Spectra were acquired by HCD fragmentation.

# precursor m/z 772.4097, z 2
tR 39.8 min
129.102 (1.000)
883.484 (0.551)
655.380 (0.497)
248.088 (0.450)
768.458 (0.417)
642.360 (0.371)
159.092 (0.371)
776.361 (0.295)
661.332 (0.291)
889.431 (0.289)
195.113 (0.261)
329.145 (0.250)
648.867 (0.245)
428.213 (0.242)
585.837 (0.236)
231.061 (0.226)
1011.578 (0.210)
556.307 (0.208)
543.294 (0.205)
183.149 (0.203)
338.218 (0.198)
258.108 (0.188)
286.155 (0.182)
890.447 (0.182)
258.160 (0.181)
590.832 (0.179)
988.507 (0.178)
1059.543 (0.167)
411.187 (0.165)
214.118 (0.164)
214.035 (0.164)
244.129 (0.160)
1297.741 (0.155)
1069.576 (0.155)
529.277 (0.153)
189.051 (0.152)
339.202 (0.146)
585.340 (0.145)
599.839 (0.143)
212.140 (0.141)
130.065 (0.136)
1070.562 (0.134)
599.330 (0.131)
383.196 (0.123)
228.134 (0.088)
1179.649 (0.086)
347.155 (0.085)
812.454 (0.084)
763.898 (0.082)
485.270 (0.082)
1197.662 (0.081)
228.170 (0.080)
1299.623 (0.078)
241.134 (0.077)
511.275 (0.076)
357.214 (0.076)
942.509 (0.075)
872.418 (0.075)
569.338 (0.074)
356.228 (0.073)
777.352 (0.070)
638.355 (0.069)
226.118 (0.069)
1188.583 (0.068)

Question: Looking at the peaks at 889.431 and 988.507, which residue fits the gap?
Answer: Between the peaks lies a gap of 99.076, matching valine (V), for which the residue mass is 99.068.

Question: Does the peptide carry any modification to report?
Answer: No, there is none to report.

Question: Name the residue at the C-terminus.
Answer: Aspartate, written D.

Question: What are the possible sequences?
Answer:
#1 KVQEAVLDKWVND (prob. 99%)

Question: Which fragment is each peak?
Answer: 248.088 = y2 +ND, 347.155 = y3 +V, 661.332 = y5 +KW, 776.361 = y6 +D, 889.431 = y7 +L, 988.507 = y8 +V, 1059.543 = y9 +A, 1188.583 = y10 +E, 228.170 = b2 +KV, 356.228 = b3 +Q, 485.270 = b4 +E, 556.307 = b5 +A, 655.380 = b6 +V, 768.458 = b7 +L, 883.484 = b8 +D, 1011.578 = b9 +K, 1197.662 = b10 +W, 599.330 = b10++, 648.867 = b11++ +V, 231.061 = y2-NH3, 329.145 = y3-H2O, 872.418 = y7-NH3, 1299.623 = y11-NH3, 338.218 = b3-H2O, 339.202 = b3-NH3, 638.355 = b6-NH3, 1179.649 = b10-H2O, 763.898 = parent-NH3++, 214.118 = int. VN, 228.134 = int. VQ, 244.129 = int. DK, 258.108 = int. QE, 258.160 = int. WV-CO, 286.155 = int. WV, 357.214 = int. LDK, 428.213 = int. VQEA, 529.277 = int. DKWV, 543.294 = int. LDKW, 159.092 = imm W

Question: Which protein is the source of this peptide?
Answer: Golgi phosphoprotein 3 (GOLPH3, Q9H4A6), residues 216 to 228.

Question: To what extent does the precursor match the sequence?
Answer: By calculation the m/z is 772.4094, which means an error of +0.4 ppm.

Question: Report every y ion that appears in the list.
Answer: y2, y3, y5, y6, y7, y8, y9 and y10.

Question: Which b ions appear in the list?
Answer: b2, b3, b4, b5, b6, b7, b8, b9, b10 and b11.